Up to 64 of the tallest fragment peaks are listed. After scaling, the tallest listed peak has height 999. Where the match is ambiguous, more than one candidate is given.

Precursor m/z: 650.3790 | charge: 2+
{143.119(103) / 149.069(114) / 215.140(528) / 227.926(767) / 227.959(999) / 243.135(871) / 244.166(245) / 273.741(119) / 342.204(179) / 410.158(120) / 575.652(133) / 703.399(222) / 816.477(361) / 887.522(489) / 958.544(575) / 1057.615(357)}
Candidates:
- LEVAALQESIVK, 90%
PTMs: none | Theoretical neutral mass: 1298.7446 Da | Precursor error: -0.9 ppm | Explained intensity: 58% | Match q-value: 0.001
Assigned peaks:
  703.399 y6
  816.477 y7
  887.522 y8
  958.544 y9
  1057.615 y10
  243.135 b2
  342.204 b3
  215.140 a2

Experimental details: The study's record names Mus musculus and Heterocephalus glaber. Enzyme used for proteolysis: trypsin. For these measurements the instrument was Orbitrap Exploris 480 and fragmentation was done by HCD.